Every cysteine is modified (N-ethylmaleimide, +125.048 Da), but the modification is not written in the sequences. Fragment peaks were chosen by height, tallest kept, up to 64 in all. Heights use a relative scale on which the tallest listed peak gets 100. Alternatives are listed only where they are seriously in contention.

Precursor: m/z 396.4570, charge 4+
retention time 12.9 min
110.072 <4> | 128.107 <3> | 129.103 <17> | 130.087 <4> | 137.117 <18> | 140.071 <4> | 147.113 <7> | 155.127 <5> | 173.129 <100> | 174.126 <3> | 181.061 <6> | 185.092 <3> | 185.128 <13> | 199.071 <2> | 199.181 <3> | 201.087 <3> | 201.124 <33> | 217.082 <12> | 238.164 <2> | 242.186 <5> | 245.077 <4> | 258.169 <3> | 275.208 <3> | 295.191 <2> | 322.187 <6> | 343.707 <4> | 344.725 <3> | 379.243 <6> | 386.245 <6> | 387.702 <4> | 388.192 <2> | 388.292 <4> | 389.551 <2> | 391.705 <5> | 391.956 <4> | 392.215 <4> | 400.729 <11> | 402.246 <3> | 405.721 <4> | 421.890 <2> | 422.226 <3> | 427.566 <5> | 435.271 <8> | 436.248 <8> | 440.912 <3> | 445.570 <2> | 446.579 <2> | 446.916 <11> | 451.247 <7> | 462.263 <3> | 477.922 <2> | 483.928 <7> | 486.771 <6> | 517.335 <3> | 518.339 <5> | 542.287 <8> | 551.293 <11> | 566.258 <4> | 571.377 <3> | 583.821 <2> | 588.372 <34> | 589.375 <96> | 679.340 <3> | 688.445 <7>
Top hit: DETK[Label:13C(6)15N(2)]ETANDK[Label:13C(6)15N(2)]IHR[Label:13C(6)15N(4)] (high, 99%)
Chemical formula: C45[13C]18H105N13[15N]8O25 | Monoisotopic mass: 1581.7957 Da | Intensity explained: 21% | Backbone bonds with an ion: 10 of 12 | Neutral mass: 1581.799 Da | Order not shown by the fragments: D1-E2, T3-K4
Peaks accounted for: 110.072 imm H, 185.128 y1, 217.082 a2, 245.077 b2, 322.187 y2, 343.707 y5(2+), 391.956 parent-18(4+), 392.215 y6-17(2+), 400.729 y6(2+), 435.271 y3, 436.248 y7(2+), 446.916 y11(3+), 486.771 y8(2+), 542.287 y9-18(2+), 551.293 y9(2+), 566.258 b10-17(2+), 571.377 y4

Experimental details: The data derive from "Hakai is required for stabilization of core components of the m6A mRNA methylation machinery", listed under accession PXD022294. The sample material stems from Drosophila melanogaster. Conditions of this sample: strain: S2R+; material: cells; silac mix: Hakai knockdown (heavy) vs lacZ control knockdown (light), forward. For digestion, trypsin was used. Instrument: Q Exactive Plus, HCD.